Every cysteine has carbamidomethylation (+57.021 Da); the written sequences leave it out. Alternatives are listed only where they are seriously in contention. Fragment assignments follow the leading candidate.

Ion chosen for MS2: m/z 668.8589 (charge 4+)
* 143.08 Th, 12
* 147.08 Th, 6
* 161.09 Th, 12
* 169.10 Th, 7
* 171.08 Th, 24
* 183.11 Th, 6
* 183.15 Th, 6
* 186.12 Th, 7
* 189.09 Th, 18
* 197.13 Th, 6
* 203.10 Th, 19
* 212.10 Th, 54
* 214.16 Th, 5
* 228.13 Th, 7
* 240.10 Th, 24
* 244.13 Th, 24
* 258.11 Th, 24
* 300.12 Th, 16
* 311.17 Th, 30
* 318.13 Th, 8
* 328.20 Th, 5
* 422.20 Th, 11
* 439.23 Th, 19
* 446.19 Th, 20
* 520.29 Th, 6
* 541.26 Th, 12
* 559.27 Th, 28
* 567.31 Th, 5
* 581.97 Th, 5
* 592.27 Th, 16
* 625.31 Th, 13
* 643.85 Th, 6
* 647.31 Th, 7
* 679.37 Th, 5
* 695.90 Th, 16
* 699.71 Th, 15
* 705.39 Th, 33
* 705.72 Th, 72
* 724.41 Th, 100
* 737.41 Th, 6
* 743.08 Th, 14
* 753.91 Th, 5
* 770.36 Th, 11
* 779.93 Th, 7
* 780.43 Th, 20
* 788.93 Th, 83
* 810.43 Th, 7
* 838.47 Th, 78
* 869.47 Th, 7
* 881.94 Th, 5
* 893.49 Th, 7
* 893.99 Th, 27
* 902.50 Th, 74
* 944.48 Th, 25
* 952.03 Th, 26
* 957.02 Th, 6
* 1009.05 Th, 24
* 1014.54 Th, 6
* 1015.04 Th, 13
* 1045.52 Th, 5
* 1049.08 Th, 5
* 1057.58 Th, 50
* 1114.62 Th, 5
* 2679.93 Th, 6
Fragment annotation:
203.10,y2 +PS
695.90,y12^2
724.41,y13^2 +G
788.93,y14^2 +E
838.47,y15^2 +V
902.50,y16^2 +Q
952.03,y17^2 +V
1009.05,y18^2 +N
1057.58,y19^2 +P
705.39,y19^3
743.08,y20^3 +L
189.09,b2 +ST
318.13,b3 +E
446.19,b4 +Q
559.27,b5 +L
770.36,b7 +PN
779.93,y14-H2O^2
780.43,y14-NH3^2
893.49,y16-H2O^2
893.99,y16-NH3^2
171.08,b2-H2O
300.12,b3-H2O
541.26,b5-H2O
161.09,a2
212.10,internal PN
228.13,internal VQ
240.10,internal EQ-H2O
258.11,internal EQ
311.17,internal PNV
439.23,internal PNVQ
705.72,y19^3 M+1
Proposed peptide: STEQLPNVQVEGPTPNRPRKQLPS
Probability correct: 99%
Modified residues: none
Monoisotopic mass: 2671.4042 Da
Precursor error: +0.9 ppm
Explained intensity: 78%
Cleavages seen: 12 of 23
Observed mass: 2671.406 Da
Stretches of unproven order: S1-T2, P13-L22, P23-S24

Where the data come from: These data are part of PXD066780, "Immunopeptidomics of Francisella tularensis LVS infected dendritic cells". Undigested sample; no protease applied. The peptides were measured on Q Exactive.